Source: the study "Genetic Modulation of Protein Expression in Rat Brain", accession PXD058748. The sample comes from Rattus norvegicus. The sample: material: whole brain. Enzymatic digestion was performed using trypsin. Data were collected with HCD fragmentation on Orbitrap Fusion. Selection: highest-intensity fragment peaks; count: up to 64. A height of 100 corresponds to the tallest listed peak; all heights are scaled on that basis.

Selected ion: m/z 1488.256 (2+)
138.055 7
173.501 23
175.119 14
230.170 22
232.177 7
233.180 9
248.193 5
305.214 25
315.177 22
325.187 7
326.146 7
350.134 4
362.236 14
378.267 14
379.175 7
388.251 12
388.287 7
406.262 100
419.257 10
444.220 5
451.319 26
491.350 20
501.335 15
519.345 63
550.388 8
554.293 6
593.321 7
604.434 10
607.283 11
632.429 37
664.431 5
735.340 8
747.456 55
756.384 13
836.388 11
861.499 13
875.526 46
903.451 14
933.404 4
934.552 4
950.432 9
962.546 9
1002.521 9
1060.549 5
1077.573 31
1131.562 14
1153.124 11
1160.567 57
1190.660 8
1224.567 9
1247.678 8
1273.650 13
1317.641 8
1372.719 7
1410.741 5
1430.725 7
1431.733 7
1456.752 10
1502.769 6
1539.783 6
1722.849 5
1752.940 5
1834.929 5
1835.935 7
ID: [TMTpro]-TIIDNTDLGYEVLPINTQYEGM[Oxidation]R, probability 99%
Formula: C124[13C]7H208N30[15N]2O44S; Calculated mass: 2974.4918 Da; Source protein: Mitochondrial outer membrane protein SLC25A46 (Slc25a46, Q5EB62); Location: 348-370; Precursor neutral mass: 2974.497 Da
Peaks accounted for: 175.119 y1; 305.214 intact tag; 315.177 y3-CH4SO; 325.187 internal-PIN; 350.134 internal-GYE; 378.267 a1; 379.175 y3; 406.262 b1; 444.220 y4-CH4SO; 491.350 a2; 501.335 b2-H2O; 519.345 b2; 554.293 internal-PINTQ; 604.434 a3; 607.283 y5-CH4SO; 632.429 b3; 735.340 y6-CH4SO; 747.456 b4; 836.388 y7-CH4SO; 861.499 b5; 934.552 a6; 950.432 y8-CH4SO; 962.546 b6; 1060.549 b7-NH3; 1077.573 b7; 1160.567 y10-CH4SO; 1190.660 b8; 1224.567 y10; 1247.678 b9; 1273.650 y11-CH4SO; 1372.719 y12-CH4SO; 1410.741 b10; 1539.783 b11; 1834.929 y16-CH4SO; 1835.935 y16-CH4SO iso1